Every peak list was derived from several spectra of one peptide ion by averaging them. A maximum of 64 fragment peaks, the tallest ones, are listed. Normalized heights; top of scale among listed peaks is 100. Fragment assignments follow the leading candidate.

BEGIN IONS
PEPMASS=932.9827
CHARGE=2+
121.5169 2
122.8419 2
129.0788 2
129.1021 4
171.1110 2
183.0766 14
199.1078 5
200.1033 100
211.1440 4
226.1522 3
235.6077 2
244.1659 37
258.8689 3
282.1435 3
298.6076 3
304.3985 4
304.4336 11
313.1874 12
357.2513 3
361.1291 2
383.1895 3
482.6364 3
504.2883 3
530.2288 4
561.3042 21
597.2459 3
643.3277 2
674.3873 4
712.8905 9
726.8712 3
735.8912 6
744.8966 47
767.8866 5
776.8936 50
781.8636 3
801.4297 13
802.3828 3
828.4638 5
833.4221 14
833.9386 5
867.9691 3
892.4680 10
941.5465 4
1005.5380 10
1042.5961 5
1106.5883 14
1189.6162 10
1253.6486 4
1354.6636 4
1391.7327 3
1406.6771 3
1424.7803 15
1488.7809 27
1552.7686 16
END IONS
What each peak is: 244.1659 is y2 +PK, 357.2513 is y3 +L, 504.2883 is y4 +M(+15.99), 561.3042 is y5 +G, 674.3873 is y6 +L, 892.4680 is y8 +M(+15.99)A, 1005.5380 is y9 +L, 1106.5883 is y10 +T, 1253.6486 is y11 +M(+15.99), 1354.6636 is y12 +T, 1552.7686 is y14 +PT, 776.8936 is y14++, 833.4221 is y15++ +L, 200.1033 is b2 +AQ, 313.1874 is b3 +L, 129.1021 is y1-H2O, 226.1522 is y2-H2O, 828.4638 is y8-CH4SO, 941.5465 is y9-CH4SO, 1042.5961 is y10-CH4SO, 1391.7327 is y13-CH4SO, 1488.7809 is y14-CH4SO, 744.8966 is y14-CH4SO++, 767.8866 is y14-H2O++, 801.4297 is y15-CH4SO++, 183.0766 is b2-NH3, 171.1110 is internal LG, 199.1078 is internal PT, 211.1440 is internal LP
Possible sequences:
1) AQLPTTM(+15.99)TLM(+15.99)ALGM(+15.99)LPK 99%
Elemental formula: C80H141N19O25S3 | Calculated mass: 1863.9508 Da | Backbone bonds with an ion: 12 of 16 | Order not shown by the fragments: A1-Q2, P4-T5, M10-A11, P16-K17

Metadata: Source species: Escherichia coli. The fragmentation method was HCD.